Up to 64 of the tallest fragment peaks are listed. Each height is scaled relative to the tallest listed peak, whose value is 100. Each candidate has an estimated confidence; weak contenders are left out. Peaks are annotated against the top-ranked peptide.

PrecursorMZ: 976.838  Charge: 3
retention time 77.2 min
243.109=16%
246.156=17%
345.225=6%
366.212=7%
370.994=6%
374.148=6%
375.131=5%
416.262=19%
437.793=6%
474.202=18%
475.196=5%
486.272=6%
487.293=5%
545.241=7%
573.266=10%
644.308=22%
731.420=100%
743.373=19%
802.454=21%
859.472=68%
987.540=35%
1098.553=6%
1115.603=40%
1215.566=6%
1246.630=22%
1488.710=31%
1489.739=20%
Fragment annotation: int. NQ (243.11), y2 (246.16), y3 (345.23), y7^2 (366.21), int. NQM (374.15), int. GGME (375.13), y4 (416.26), b5 (474.20), int. PFAAV (486.27), y5 (487.29), b6 (573.27), b7 (644.31), y7 (731.42), b8 (743.37), y8 (802.45), y9 (859.47), y10 (987.54), y11-NH3 (1098.55), y11 (1115.60), y12 (1246.63), y14 (1488.71)
Proposed peptides:
1) VGGMEVAVNGATQLINQMQQGAPFAAVAR: 0.90
PTMs: none
Share of listed intensity explained: 91%
Bond coverage: 15 of 28
From protein: Parvulin-like PPIase (CCNA_01759, A0A0H3C8Y4)
Protein's organism: Caulobacter vibrioides

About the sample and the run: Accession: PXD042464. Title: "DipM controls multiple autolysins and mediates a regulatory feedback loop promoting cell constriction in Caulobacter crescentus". The specimen is from Caulobacter vibrioides. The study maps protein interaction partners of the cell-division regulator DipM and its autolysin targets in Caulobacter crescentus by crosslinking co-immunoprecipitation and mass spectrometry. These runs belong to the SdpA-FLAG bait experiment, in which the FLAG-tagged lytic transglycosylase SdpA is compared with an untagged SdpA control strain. Sample conditions: strain: NA1000 derivative; material: cells; extract: anti-FLAG co-immunoprecipitation after formaldehyde crosslinking. Digested with trypsin. Which instrument and fragmentation? Q Exactive Plus and HCD.